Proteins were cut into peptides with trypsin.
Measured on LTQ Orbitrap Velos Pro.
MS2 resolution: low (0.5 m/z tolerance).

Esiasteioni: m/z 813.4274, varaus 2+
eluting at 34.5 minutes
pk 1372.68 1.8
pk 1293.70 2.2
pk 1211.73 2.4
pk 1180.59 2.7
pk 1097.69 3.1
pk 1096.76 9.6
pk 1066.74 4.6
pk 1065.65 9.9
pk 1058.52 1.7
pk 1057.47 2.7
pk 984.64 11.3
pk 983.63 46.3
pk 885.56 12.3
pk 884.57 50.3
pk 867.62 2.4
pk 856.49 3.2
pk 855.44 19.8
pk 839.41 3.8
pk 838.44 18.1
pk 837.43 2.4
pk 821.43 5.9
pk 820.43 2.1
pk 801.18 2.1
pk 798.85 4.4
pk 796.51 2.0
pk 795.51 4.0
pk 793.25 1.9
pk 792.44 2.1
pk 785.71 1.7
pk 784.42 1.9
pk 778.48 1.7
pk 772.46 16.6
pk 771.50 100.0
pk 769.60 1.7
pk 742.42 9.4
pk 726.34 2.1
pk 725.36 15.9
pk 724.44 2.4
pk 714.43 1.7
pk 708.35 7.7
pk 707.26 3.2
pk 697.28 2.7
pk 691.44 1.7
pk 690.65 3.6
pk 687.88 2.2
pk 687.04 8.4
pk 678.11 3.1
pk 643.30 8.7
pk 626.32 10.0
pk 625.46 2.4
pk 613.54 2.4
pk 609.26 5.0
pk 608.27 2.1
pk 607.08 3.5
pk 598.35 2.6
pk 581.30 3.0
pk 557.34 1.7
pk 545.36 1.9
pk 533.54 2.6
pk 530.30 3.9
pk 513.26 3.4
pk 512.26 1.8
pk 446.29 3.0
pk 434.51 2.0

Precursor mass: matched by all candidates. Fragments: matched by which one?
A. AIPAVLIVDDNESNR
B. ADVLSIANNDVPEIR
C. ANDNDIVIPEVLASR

Answer: C

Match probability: 0.99
Fragment assignments:
mz,ion
771.50,y7+
884.57,y8+
983.63,y9+
855.44,b8+
838.44,b8-NH3+
772.46,y7+ iso1
725.36,b7-NH3+
885.56,y8+ iso1
984.64,y9+ iso1
626.32,b6-NH3+
1096.76,y10+
742.42,b7+
643.30,b6+
530.30,b5+
839.41,b8-NH3+ iso1
513.26,b5-NH3+
856.49,b8+ iso1
1097.69,y10+ iso1
446.29,y4+
1180.59,b11+
724.44,b7-H2O+
867.62,y8-NH3+
1211.73,y11+
837.43,b8-H2O+
1293.70,b12+
726.34,b7-NH3+ iso1
545.36,y5+
512.26,b5-H2O+